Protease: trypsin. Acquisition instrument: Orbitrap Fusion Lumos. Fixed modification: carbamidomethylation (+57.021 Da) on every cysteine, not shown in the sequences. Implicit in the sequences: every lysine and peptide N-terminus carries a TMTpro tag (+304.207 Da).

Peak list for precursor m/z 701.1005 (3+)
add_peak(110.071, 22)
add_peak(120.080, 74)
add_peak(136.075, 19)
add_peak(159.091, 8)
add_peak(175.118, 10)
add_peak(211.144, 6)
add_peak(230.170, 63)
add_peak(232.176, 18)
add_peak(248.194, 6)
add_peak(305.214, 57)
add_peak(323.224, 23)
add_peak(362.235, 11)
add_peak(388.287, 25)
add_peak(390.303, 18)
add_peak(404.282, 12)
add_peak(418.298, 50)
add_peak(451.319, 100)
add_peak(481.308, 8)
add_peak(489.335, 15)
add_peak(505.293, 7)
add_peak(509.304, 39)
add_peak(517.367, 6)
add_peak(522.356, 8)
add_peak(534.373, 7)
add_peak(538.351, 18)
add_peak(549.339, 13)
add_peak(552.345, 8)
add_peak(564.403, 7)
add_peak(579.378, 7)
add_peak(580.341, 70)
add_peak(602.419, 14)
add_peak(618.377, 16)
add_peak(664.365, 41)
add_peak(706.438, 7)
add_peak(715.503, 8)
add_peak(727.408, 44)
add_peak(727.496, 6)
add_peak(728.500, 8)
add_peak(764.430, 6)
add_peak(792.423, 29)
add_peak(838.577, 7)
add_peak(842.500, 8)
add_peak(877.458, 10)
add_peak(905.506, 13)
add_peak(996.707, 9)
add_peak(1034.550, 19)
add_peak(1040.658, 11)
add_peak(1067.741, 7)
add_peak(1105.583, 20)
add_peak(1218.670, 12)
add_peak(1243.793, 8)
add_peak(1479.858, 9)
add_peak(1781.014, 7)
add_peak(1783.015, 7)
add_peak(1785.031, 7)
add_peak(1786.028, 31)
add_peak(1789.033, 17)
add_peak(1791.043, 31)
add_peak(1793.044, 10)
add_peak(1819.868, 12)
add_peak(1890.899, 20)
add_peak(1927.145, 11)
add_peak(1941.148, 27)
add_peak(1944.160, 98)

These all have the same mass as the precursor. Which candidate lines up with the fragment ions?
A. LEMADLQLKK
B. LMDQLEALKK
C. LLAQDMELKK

Answer B: LMDQLEALKK. A count of matched b and y ions gives 6 for A, 13 for B and 7 for C.

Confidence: 99%
Fragment ions: 305.214 -> tag ion | 390.303 -> a1 | 418.298 -> b1 | 451.319 -> y1 | 534.373 -> y4++ | 549.339 -> b2 | 664.365 -> b3 | 764.430 -> a4 | 792.423 -> b4 | 842.500 -> y9++ | 905.506 -> b5 | 996.707 -> y3 | 1034.550 -> b6 | 1067.741 -> y4 | 1105.583 -> b7 | 1218.670 -> b8